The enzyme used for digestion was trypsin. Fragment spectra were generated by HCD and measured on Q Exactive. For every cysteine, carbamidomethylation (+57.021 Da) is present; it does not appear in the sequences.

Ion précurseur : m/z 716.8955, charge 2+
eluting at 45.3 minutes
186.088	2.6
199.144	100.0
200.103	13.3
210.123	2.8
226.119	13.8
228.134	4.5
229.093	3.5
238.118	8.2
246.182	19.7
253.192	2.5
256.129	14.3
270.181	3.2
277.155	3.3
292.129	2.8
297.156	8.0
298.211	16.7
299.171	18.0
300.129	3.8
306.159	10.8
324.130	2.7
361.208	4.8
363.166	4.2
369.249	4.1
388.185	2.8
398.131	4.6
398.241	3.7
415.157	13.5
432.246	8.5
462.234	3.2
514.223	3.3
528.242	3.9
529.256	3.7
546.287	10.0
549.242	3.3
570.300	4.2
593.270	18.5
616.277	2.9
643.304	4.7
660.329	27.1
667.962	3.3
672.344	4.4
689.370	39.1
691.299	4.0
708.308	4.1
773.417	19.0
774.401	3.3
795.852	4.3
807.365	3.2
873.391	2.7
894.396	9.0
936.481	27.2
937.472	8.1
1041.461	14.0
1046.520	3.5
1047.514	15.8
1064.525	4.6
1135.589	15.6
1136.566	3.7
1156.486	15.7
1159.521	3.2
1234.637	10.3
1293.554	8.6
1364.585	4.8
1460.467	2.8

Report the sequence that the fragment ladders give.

Precursor m/z = 716.8955, charge = 2+, neutral mass = 1431.776 Da.

Here is the y series, read from the C-terminus and starting from water plus a proton (19.018):
y2 246.182: +227.164 = possibly K + V (order not shown)
y3 361.208: +115.026 = D
y4 432.246: +71.038 = A
y5 546.287: +114.041 = N
y6 660.329: +114.042 = N
y7 773.417: +113.088 = L/I
y8 936.481: +163.064 = Y
y9 1064.525: +128.044 = Q
y11 1234.637: +170.112 = possibly A + V, or G + L/I (order not shown)
Taking the last y ion from MH+ leaves 198.15 = maybe V + V

The b-ion series, read from the N-terminus, with a start of 1.007 (one proton):
b2 199.144: +198.137 = maybe V + V
b3 298.211: +99.067 = V
b4 369.249: +71.038 = A

From these steps alone: [gap 198.137]VAQYLNNAD[gap 227.164]. L stands for leucine or isoleucine, which have the same mass.

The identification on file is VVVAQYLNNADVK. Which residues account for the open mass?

198.137 Da is VV, whose residues add up to 198.137.
227.164 Da is VK, whose residues add up to 227.163.
Its calculated mass is 1431.772 Da, and the precursor gives 1431.776.

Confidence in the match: 99%
Peak labels: 246.182 y2 | 361.208 y3 | 432.246 y4 | 546.287 y5 | 660.329 y6 | 773.417 y7 | 936.481 y8 | 1064.525 y9 | 1135.589 y10 | 1234.637 y11 | 199.144 b2 | 298.211 b3 | 369.249 b4 | 529.256 y5-17 | 643.304 y6-17 | 1046.520 y9-18 | 1047.514 y9-17 | 186.088 int NA | 200.103 int AQ | 228.134 int LN | 229.093 int NN | 270.181 int VVA | 277.155 int YL | 292.129 int QY | 299.171 int VAQ | 300.129 int NNA | 363.166 int AQY | 398.241 int VVAQ | 415.157 int NNAD | 462.234 int VAQY
Further peaks fit a co-eluting peptide: ATTATLPQAHDFSVDSAEMR/3 at m/z 716.67, with 306.159 y2 | 593.270 y5 | 807.365 y7 | 894.396 y8 | 1041.461 y9 | 1156.486 y10 | 1293.554 y11 | 1364.585 y12